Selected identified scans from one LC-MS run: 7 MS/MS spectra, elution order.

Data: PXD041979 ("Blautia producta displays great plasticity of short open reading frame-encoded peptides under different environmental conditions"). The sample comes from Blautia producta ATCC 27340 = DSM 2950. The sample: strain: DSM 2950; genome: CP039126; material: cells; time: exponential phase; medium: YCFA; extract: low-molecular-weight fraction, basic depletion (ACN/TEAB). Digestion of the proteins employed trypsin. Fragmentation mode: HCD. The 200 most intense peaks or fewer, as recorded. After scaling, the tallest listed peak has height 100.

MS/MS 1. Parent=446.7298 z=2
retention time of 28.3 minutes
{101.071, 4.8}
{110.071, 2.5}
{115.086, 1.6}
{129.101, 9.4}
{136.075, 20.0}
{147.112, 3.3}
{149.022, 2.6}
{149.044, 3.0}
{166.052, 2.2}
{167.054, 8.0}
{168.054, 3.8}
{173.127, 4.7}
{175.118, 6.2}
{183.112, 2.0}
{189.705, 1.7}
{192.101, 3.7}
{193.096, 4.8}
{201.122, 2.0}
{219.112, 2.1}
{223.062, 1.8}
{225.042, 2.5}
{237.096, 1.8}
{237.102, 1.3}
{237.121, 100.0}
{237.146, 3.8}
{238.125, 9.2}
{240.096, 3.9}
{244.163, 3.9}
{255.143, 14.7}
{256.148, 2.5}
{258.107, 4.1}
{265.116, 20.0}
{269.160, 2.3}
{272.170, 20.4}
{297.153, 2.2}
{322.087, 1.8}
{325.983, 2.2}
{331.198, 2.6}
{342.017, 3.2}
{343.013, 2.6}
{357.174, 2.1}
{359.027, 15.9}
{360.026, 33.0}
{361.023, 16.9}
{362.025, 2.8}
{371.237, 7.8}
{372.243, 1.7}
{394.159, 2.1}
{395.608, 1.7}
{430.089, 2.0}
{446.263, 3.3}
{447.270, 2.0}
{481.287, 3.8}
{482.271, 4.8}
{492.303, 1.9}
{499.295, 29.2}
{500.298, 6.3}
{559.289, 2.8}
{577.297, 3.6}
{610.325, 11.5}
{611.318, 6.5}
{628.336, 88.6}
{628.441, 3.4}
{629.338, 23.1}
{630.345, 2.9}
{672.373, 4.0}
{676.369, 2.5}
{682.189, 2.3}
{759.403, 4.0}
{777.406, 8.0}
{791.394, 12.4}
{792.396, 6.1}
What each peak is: 175.118 = y1 +R; 272.170 = y2 +P; 371.237 = y3 +V; 499.295 = y4 +Q; 628.336 = y5 +E; 791.394 = y6 +Y; 265.116 = b2 +TY; 394.159 = b3 +E; 255.143 = y2-NH3; 481.287 = y4-H2O; 482.271 = y4-NH3; 610.325 = y5-H2O; 237.121 = a2; 240.096 = int(EQ-H2O); 258.107 = int(EQ); 357.174 = int(EQV); 101.071 = imm Q; 136.075 = imm Y; 238.125 = a2 M+1; 256.148 = y2-NH3 M+1; 372.243 = y3 M+1; 500.298 = y4 M+1; 629.338 = y5 M+1; 630.345 = y5 M+2; 792.396 = y6 M+1
Top hit: TYEQVPR
Estimated confidence: very strong, 99%

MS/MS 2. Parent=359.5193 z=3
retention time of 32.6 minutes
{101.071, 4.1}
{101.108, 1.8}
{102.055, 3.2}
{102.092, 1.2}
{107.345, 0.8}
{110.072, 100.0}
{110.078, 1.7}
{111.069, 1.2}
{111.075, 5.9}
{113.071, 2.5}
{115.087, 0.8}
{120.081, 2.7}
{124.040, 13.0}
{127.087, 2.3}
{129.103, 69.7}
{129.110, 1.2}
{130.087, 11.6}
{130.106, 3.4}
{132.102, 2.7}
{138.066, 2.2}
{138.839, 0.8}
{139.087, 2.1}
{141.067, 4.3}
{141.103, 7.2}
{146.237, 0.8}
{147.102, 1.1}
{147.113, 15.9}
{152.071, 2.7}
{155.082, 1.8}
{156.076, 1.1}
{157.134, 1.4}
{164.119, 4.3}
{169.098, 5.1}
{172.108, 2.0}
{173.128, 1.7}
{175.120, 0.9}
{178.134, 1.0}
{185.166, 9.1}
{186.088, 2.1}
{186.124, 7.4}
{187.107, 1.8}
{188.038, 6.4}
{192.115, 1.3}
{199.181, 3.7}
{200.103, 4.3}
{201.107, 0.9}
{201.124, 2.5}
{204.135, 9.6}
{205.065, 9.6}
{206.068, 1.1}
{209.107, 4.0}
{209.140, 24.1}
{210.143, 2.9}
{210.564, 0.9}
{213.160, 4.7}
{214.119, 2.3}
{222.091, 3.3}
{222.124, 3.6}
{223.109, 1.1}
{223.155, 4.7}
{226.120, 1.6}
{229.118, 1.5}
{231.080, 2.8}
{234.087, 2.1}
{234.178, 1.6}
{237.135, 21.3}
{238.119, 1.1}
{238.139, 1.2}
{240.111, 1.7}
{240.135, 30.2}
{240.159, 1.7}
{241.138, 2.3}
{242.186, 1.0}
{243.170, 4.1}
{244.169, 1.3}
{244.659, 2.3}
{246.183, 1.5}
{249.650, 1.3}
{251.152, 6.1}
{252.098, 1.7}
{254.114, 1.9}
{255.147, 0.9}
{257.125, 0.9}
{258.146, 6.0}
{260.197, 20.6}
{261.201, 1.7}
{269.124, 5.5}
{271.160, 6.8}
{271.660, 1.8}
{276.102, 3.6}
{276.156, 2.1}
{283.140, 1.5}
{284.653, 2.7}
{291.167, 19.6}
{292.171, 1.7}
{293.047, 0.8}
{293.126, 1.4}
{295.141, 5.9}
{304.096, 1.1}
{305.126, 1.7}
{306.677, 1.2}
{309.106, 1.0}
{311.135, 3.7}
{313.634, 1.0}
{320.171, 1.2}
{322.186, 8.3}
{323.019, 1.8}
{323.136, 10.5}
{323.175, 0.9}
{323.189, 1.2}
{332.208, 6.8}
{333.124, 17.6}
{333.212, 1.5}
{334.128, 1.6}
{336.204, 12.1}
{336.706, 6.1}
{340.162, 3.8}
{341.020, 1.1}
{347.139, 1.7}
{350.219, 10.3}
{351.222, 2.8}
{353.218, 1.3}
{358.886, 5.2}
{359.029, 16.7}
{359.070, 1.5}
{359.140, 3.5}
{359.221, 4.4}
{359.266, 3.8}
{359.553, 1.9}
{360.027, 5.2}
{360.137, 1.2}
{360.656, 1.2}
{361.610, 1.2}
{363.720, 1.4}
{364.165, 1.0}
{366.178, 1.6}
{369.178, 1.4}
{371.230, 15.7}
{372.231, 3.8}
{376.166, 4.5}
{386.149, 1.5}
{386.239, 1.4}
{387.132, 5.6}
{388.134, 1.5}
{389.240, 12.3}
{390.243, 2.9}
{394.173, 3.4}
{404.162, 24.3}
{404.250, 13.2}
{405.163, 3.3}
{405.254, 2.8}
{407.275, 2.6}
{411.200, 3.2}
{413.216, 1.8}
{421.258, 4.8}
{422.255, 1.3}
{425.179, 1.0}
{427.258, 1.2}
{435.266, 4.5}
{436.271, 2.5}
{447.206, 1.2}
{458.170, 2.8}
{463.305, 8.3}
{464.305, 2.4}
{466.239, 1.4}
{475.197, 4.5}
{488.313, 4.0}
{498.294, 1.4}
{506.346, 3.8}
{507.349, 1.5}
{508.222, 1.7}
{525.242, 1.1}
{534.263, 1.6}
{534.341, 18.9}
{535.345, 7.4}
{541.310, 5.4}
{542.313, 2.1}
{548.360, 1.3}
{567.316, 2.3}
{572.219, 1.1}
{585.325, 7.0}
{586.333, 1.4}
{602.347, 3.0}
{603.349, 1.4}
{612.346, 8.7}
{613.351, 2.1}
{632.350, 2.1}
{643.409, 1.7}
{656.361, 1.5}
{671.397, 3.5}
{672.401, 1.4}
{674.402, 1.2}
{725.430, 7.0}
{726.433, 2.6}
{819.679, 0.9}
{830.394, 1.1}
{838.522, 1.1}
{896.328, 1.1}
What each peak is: 132.102 = y1 +L; 260.197 = y2 +K; 389.240 = y3 +E; 488.313 = y4 +V; 244.659 = y4(2+); 602.347 = y5 +N; 205.065 = b2 +GM[Oxidation]; 333.124 = b3 +Q; 404.162 = b4 +A; 475.197 = b5 +A; 242.186 = y2-H2O; 243.170 = y2-NH3; 371.230 = y3-H2O; 585.325 = y5-NH3; 656.361 = y6-NH3; 141.067 = b2-CH4SO; 269.124 = b3-CH4SO; 340.162 = b4-CH4SO; 386.149 = b4-H2O; 387.132 = b4-NH3; 411.200 = b5-CH4SO; 458.170 = b5-NH3; 525.242 = b6-CH4SO; 572.219 = b6-NH3; 305.126 = a3; 376.166 = a4; 447.206 = a5; 101.071 = imm Q; 101.108 = imm K; 102.055 = imm E; 206.068 = b2 M+1; 261.201 = y2 M+1; 334.128 = b3 M+1; 372.231 = y3-H2O M+1; 388.134 = b4-NH3 M+1; 390.243 = y3 M+1; 405.163 = b4 M+1; 586.333 = y5-NH3 M+1; 603.349 = y5 M+1
Top hit: GM[Oxidation]QAANVEKL
Estimated confidence: very strong, 99%
Probable second peptide in the scan: HVILAHISGK, 3+, precursor 358.89. Ions: 147.113 = y1; 204.135 = y2; 237.135 = b2; 291.167 = y3; 350.219 = b3; 404.250 = y4; 463.305 = b4; 534.341 = b5; 541.310 = y5; 612.346 = y6; 671.397 = b6; 725.430 = y7; 838.522 = y8

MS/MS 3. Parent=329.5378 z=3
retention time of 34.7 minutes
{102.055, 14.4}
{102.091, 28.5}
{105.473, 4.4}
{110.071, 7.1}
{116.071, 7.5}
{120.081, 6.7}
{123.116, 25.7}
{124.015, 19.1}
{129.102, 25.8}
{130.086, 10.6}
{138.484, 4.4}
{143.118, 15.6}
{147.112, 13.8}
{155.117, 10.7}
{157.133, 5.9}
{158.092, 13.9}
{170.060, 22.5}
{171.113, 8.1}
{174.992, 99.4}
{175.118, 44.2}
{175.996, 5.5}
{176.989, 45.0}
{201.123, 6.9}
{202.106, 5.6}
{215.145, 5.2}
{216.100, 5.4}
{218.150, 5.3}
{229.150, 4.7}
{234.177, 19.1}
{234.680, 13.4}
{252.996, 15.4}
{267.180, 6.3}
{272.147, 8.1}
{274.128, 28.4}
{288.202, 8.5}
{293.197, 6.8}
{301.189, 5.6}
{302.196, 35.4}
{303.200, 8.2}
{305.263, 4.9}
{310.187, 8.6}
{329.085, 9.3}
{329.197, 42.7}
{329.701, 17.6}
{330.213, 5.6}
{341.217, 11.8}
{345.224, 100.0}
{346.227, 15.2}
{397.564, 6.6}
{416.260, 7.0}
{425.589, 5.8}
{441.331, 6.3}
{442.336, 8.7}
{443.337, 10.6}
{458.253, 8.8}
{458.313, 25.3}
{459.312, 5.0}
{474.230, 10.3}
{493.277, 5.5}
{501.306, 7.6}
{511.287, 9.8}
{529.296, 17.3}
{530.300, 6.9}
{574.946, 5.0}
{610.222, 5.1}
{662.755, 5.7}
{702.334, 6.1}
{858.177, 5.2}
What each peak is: 175.118 = y1 +R; 288.202 = y2 +L; 345.224 = y3 +G; 529.296 = b5; 158.092 = y1-NH3; 511.287 = b5-H2O; 102.055 = imm E; 346.227 = y3 M+1; 530.300 = b5 M+1
Top hit: KTVEALGLR
Estimated confidence: very strong, 99%

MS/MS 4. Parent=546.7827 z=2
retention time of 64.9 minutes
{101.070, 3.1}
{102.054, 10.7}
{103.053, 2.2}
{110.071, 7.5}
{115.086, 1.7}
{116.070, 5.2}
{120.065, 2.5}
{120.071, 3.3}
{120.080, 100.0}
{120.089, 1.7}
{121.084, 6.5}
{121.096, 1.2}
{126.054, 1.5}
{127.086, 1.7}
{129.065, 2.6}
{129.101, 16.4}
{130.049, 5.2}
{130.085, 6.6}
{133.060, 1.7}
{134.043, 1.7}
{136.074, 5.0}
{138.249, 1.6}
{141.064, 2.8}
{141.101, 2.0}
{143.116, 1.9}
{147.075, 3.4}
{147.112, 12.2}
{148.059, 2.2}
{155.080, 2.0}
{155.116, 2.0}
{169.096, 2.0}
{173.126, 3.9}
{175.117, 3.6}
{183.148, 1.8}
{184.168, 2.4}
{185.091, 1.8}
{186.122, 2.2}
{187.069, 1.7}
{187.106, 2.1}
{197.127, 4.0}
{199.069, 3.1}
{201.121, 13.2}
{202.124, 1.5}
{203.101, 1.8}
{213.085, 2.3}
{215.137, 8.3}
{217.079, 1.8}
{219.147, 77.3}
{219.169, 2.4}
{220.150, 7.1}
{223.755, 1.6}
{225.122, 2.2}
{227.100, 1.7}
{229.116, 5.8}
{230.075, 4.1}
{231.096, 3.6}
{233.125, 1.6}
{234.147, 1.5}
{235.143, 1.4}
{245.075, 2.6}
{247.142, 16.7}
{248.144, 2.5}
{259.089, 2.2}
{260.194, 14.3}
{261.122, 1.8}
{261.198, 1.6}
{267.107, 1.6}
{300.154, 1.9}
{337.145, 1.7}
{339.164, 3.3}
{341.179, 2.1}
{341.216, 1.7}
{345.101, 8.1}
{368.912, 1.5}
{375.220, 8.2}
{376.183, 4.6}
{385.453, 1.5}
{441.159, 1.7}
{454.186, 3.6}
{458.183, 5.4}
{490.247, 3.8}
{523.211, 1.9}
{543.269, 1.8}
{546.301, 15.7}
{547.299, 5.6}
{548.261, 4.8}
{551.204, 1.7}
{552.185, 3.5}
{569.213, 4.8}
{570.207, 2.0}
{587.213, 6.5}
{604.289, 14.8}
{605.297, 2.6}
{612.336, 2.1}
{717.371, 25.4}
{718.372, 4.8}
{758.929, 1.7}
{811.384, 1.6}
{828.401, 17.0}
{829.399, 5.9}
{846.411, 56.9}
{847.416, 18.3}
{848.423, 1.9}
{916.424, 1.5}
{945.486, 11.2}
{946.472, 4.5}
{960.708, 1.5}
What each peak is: 147.112 = y1 +K; 260.194 = y2 +L; 375.220 = y3 +D; 490.247 = y4 +D; 604.289 = y5 +N; 717.371 = y6 +L; 846.411 = y7 +E; 945.486 = y8 +V; 247.142 = b2 +FV; 376.183 = b3 +E; 129.101 = y1-H2O; 130.085 = y1-NH3; 828.401 = y7-H2O; 219.147 = a2; 201.121 = int(VE-CO); 229.116 = int(VE); 230.075 = int(ND); 345.101 = int(NDD); 458.183 = int(LNDD); 102.054 = imm E; 120.080 = imm F; 121.084 = imm F M+1; 202.124 = int(VE-CO) M+1; 220.150 = a2 M+1; 248.144 = b2 M+1; 261.198 = y2 M+1; 605.297 = y5 M+1; 718.372 = y6 M+1; 829.399 = y7-H2O M+1; 847.416 = y7 M+1; 848.423 = y7 M+2
Top hit: FVELNDDLK
Estimated confidence: very strong, 99%

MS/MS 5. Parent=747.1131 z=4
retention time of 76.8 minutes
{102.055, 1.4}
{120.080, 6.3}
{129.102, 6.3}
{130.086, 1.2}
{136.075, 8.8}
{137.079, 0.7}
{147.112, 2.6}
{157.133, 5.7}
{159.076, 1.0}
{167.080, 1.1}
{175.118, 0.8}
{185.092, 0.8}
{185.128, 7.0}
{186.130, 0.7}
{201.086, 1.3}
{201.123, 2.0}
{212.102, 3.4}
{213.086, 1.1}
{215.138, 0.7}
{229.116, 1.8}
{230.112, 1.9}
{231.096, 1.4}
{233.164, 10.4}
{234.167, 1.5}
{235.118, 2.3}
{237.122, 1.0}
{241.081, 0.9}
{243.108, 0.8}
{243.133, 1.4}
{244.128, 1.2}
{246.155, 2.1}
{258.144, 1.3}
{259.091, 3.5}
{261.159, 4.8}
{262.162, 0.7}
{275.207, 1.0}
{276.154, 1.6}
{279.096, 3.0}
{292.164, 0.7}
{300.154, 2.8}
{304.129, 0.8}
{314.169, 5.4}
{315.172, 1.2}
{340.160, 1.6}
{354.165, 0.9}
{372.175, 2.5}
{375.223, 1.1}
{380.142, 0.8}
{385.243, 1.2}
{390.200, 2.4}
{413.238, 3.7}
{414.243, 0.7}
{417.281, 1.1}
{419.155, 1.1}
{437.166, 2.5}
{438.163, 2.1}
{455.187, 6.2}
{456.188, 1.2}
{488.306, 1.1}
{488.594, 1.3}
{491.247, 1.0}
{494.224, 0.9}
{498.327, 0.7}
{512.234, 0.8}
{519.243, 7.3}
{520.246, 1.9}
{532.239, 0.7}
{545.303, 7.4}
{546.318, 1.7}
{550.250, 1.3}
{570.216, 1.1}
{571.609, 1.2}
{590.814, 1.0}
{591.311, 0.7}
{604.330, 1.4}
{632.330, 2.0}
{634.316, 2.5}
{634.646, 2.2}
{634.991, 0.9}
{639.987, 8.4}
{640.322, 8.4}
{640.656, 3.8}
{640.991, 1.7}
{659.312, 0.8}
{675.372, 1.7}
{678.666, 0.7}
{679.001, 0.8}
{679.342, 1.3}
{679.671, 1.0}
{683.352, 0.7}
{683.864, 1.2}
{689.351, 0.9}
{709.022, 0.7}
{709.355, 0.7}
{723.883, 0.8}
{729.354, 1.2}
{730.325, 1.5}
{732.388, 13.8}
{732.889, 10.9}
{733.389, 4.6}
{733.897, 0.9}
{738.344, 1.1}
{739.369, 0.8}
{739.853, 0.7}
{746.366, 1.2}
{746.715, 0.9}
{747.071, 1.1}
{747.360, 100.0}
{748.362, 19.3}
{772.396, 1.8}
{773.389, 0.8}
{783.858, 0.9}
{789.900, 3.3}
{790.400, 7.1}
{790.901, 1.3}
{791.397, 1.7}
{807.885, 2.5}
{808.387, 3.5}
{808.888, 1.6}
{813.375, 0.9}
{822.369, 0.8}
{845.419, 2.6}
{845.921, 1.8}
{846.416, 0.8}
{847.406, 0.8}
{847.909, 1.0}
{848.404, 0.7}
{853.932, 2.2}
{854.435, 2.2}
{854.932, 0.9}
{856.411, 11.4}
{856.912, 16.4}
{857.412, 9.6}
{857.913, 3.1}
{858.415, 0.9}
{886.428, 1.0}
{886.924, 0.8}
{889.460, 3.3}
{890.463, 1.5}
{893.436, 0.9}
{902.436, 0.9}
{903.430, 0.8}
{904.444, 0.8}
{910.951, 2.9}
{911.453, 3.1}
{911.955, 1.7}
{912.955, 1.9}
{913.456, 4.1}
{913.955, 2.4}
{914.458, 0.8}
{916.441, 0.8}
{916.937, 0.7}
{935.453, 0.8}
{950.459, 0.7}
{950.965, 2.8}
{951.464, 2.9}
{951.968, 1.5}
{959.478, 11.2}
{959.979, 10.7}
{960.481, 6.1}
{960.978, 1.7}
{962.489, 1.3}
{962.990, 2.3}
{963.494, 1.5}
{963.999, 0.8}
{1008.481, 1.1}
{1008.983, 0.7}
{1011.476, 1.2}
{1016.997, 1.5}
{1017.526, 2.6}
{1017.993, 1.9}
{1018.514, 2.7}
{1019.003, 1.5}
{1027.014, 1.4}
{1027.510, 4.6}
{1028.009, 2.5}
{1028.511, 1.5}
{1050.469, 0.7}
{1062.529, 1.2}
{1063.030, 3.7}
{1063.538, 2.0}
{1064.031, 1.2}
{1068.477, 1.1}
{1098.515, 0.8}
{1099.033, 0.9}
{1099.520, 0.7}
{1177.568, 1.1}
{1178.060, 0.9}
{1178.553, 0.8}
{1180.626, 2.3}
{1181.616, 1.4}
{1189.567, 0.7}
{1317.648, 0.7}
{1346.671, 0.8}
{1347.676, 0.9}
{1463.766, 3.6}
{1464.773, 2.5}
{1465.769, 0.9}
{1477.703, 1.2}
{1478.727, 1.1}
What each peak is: 147.112 = y1 +K; 275.207 = y2 +K; 417.281 = y4 +AA; 546.318 = y5 +E; 675.372 = y6 +E; 889.460 = y8 +VD; 1180.626 = y10 +YK; 590.814 = y10(2+); 683.864 = y12(2+) +SV; 1463.766 = y13 +P; 732.388 = y13(2+); 488.594 = y13(3+); 789.900 = y14(2+) +D; 853.932 = y15(2+) +Q; 910.951 = y16(2+) +N; 959.478 = y17(2+) +P; 639.987 = y17(3+); 1016.997 = y18(2+) +D; 1177.568 = y21(2+) +GTY; 261.159 = b2 +FI; 390.200 = b3 +E; 519.243 = b4 +E; 632.330 = b5 +I; 689.351 = b6 +G; 790.400 = b7 +T; 1068.477 = b9 +YD; 1098.515 = b19(2+); 129.102 = y1-H2O; 130.086 = y1-NH3; 723.883 = y13-NH3(2+); 845.419 = y15-NH3(2+); 902.436 = y16-NH3(2+); 950.965 = y17-NH3(2+); 1008.481 = y18-NH3(2+); 935.453 = b8-H2O; 1050.469 = b9-H2O; 233.164 = a2; 491.247 = a4; 604.330 = a5; 159.076 = int(GT); 167.080 = int(PS-H2O); 185.092 = int(PS); 201.086 = int(EA); 212.102 = int(PN); 213.086 = int(DP); 215.138 = int(IE-CO); 231.096 = int(EE-CO); 241.081 = int(EE-H2O); 243.108 = int(NQ); 243.133 = int(IE); 259.091 = int(EE); 279.096 = int(YD); 292.164 = int(YK); 300.154 = int(EIG); 340.160 = int(PNQ); 354.165 = int(IEE-H2O); 372.175 = int(IEE); 380.142 = int(TYD); 437.166 = int(GTYD); 455.187 = int(DPNQ); 102.055 = imm E; 120.080 = imm F; 136.075 = imm Y; 137.079 = imm Y M+1; 234.167 = a2 M+1; 262.162 = b2 M+1; 456.188 = int(DPNQ) M+1; 520.246 = b4 M+1; 591.311 = y10(2+) M+1; 640.322 = y17(3+) M+1; 640.656 = y17(3+) M+2; 640.991 = y17(3+) M+3; 732.889 = y13(2+) M+1; 733.389 = y13(2+) M+2; 733.897 = y13(2+) M+3; 791.397 = b7 M+1; 845.921 = y15-NH3(2+) M+1; 846.416 = y15-NH3(2+) M+2; 854.435 = y15(2+) M+1; 854.932 = y15(2+) M+2; 890.463 = y8 M+1; 911.453 = y16(2+) M+1; 911.955 = y16(2+) M+2; 951.464 = y17-NH3(2+) M+1; 951.968 = y17-NH3(2+) M+2; 959.979 = y17(2+) M+1; 960.481 = y17(2+) M+2; 960.978 = y17(2+) M+3; 1008.983 = y18-NH3(2+) M+1; 1464.773 = y13 M+1; 1465.769 = y13 M+2
Top hit: FIEEIGTYDPNQDPSVYKVDEEAAKK
Estimated confidence: very strong, 99%

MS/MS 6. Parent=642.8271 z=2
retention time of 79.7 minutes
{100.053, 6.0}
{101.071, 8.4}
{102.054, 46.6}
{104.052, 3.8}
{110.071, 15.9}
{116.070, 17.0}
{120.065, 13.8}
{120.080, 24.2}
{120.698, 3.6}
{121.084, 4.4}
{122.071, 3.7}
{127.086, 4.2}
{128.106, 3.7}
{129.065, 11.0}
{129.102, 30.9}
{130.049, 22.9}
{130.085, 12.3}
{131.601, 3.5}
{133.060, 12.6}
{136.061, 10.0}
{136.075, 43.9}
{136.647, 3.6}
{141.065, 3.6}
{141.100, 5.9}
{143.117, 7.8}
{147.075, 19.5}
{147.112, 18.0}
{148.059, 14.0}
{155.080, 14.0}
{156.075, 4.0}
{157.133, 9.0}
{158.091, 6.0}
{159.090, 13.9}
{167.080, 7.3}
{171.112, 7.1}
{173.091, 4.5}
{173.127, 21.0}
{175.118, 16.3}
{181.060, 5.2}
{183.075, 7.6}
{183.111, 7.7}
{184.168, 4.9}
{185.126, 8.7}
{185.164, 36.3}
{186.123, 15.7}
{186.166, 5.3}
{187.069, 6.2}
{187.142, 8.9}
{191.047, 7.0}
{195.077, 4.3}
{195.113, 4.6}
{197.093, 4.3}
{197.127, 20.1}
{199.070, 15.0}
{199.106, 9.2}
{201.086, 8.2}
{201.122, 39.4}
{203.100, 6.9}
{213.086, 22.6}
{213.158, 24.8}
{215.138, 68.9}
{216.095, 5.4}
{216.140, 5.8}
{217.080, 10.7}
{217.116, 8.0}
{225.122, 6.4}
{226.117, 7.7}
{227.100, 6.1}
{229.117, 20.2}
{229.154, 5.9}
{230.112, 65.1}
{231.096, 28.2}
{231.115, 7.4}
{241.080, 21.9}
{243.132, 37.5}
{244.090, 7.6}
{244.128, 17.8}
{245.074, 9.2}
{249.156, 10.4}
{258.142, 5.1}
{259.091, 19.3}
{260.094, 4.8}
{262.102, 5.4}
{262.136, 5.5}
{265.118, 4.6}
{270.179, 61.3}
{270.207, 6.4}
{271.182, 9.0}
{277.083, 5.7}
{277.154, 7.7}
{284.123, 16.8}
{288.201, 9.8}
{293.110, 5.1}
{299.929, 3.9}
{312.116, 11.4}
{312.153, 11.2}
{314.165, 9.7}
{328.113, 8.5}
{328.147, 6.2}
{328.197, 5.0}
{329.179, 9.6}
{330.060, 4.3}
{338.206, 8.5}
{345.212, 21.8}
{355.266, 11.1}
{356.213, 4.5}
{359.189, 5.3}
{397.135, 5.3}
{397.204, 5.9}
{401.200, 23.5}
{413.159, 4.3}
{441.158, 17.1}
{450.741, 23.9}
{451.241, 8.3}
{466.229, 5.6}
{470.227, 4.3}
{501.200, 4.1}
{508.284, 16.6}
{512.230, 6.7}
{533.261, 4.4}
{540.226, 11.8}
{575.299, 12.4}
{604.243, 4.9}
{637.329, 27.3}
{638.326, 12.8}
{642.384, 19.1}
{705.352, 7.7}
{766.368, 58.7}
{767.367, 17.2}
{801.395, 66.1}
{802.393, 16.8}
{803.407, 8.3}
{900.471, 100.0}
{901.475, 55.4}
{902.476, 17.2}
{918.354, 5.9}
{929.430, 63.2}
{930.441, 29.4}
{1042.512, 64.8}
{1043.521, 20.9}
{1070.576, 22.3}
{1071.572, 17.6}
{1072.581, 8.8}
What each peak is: 175.118 = y1 +R; 288.201 = y2 +L; 508.284 = y4 +YG; 637.329 = y5 +E; 766.368 = y6 +E; 929.430 = y7 +Y; 1042.512 = y8 +L; 243.132 = b2 +EI; 356.213 = b3 +L; 158.091 = y1-NH3; 328.197 = y3-NH3; 225.122 = b2-H2O; 338.206 = b3-H2O; 102.054 = a1; 215.138 = a2; 136.075 = imm Y; 216.140 = a2 M+1; 767.367 = y6 M+1; 930.441 = y7 M+1; 1043.521 = y8 M+1
Top hit: EILYEEYGLR
Estimated confidence: very strong, 99%

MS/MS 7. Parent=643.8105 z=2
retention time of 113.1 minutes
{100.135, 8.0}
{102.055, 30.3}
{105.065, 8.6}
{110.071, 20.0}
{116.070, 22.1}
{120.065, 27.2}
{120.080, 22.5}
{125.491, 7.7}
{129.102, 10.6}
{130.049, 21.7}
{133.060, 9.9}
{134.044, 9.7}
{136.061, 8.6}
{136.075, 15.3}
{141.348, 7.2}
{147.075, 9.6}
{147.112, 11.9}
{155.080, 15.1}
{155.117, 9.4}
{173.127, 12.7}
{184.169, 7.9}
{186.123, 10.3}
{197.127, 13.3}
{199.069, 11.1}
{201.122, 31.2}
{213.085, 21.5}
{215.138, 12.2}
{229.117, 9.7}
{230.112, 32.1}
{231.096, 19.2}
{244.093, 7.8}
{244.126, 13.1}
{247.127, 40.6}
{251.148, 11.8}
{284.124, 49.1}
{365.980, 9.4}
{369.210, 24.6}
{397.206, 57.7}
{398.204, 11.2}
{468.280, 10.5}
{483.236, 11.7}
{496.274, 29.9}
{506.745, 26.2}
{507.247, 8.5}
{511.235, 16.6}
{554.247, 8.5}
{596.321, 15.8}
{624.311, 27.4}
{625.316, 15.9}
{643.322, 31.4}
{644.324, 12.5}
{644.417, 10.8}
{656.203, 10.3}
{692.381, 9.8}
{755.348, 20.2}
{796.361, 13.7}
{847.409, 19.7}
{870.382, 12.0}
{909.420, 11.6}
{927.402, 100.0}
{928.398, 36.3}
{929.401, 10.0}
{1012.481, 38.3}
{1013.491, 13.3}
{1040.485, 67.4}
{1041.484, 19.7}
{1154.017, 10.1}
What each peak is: 134.044 = y1 +D; 247.127 = y2 +L; 511.235 = b4; 624.311 = b5 +L; 755.348 = b6 +M; 870.382 = b7 +D; 927.402 = b8 +G; 1040.485 = b9 +L; 229.117 = y2-H2O; 483.236 = a4; 596.321 = a5; 102.055 = imm E; 110.071 = imm H; 625.316 = b5 M+1; 928.398 = b8 M+1; 929.401 = b8 M+2; 1041.484 = b9 M+1
Top hit: MEIHLMDGLLD
Estimated confidence: very strong, 99%